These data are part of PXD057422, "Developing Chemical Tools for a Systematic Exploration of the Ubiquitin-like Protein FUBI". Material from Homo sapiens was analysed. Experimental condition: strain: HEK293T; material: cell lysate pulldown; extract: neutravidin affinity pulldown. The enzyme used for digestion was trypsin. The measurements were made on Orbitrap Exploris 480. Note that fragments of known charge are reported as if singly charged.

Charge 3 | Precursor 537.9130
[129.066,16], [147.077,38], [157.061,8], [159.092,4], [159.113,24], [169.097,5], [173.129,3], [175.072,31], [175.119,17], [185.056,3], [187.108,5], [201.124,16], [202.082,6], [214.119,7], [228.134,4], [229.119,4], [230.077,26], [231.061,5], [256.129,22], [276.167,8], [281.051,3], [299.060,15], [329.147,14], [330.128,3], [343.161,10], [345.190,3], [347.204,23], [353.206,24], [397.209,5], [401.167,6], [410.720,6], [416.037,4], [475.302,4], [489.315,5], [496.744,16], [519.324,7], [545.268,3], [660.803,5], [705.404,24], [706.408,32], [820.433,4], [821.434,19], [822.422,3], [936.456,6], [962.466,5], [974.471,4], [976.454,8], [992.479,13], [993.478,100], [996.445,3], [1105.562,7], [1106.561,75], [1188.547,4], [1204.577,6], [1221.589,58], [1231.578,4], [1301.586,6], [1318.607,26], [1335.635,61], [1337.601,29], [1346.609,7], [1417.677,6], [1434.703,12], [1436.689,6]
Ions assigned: no assignments
Best hit: not identified